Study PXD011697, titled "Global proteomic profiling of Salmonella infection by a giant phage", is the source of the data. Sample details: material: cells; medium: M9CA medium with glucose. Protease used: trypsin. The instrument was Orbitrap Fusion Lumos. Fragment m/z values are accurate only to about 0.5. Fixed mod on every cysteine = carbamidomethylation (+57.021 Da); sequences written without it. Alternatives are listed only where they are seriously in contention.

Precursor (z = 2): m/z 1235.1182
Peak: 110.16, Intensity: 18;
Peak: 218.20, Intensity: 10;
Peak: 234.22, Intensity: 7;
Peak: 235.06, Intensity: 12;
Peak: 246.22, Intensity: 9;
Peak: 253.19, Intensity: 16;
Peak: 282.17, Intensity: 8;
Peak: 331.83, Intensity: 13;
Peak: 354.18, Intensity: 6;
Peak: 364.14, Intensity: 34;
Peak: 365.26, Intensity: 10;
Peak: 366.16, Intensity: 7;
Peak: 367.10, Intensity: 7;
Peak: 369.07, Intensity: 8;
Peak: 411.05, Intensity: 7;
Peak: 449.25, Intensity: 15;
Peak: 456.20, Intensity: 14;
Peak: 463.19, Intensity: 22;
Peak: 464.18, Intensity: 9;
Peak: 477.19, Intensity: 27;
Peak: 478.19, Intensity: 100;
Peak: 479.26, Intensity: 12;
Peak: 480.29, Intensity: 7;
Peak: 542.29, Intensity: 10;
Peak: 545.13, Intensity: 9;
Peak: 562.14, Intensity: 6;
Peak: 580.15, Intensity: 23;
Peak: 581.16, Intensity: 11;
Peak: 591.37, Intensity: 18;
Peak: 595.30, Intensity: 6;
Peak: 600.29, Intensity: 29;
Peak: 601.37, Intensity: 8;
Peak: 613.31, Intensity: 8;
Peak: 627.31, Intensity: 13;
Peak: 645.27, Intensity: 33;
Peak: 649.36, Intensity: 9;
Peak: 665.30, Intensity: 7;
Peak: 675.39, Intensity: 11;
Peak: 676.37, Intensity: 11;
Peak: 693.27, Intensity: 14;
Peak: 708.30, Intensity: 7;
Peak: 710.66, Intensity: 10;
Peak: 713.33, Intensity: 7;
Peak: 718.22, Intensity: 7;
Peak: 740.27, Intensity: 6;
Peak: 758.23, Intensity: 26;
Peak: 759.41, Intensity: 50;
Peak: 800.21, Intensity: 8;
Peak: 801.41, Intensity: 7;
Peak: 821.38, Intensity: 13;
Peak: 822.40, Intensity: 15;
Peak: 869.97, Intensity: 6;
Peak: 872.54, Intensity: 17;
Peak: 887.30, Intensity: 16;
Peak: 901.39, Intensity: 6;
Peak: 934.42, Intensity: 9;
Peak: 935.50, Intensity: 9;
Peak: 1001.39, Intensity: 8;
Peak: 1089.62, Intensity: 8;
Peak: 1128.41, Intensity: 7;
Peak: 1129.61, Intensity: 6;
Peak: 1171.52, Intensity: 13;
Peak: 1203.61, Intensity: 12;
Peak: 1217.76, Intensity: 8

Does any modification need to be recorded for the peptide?
Nope.

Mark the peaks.
234.22	y2 +SK
463.19	y4 +ND
600.29	y5 +H
713.33	y6 +L
800.21	y7 +S
887.30	y8 +S
1128.41	y10 +QL
364.14	b3 +LLH
580.15	b5 +DT
693.27	b6 +L
821.38	b7 +Q
934.42	b8 +I
759.41	y13-H2O++
562.14	b5-H2O
675.39	b6-H2O
665.30	a6
365.26	b3 isotope
464.18	y4 isotope
581.16	b5 isotope
601.37	y5 isotope

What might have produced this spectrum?
LLHDTLQIYEDQLSSLHNDSK (confidence 99%)